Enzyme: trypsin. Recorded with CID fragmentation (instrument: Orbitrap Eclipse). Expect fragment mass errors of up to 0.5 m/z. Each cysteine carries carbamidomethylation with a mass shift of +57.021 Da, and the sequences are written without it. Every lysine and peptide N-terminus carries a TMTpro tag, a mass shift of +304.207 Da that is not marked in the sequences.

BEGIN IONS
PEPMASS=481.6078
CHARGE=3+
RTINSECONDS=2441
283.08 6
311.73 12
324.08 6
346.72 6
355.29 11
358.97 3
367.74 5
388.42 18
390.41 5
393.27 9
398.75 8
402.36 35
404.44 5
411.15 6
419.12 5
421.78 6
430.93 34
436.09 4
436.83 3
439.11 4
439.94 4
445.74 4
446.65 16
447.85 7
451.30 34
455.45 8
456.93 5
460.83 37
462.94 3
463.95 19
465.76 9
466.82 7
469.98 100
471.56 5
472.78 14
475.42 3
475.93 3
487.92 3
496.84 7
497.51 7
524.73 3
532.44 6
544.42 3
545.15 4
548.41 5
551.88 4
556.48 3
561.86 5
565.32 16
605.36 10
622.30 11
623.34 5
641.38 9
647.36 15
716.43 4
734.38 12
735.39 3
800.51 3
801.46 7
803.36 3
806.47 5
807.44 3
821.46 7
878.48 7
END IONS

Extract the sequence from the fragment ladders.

For precursor m/z 481.6078 and charge 3+: neutral mass 1441.802 Da.

y ladder as read from the C-terminus, with water plus a proton (19.018) as the base:
y1 451.30: +432.28 = K(+304.21)
y2 565.32: +114.02 = N
y3 622.30: +56.98 = G
Spacing between the final y ion and MH+: 820.51 = a gap, not read here

Here is the b series, read from the N-terminus and starting from a proton (1.007):
b(n) 647.36: +646.35 = maybe R + W, after taking off the terminal +304.21; order not shown
b(n) 734.38: +87.02 = S
b(n) 821.46: +87.08 = S
b(n) 878.48: +57.02 = G
Step from the last b ion to MH+ less water: 546.32 = maybe K(+304.21) + N; order not shown

Putting the steps together: [646.35 Da]SSGNK. This is not a full sequence.

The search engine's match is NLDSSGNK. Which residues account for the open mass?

646.35 = [TMTpro]-NLD (calculated 646.361)
Calculated mass 1441.802 Da; observed 1441.802 Da.

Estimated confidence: very high, 99%
Labelled peaks: 451.30 is y1; 565.32 is y2; 622.30 is y3; 311.73 is y3²⁺; 355.29 is y4²⁺; 398.75 is y5²⁺; 647.36 is b3; 734.38 is b4; 821.46 is b5; 878.48 is b6; 605.36 is y3-NH3; 402.36 is b5-H2O²⁺; 430.93 is b6-H2O²⁺; 623.34 is y3+i; 735.39 is b4+i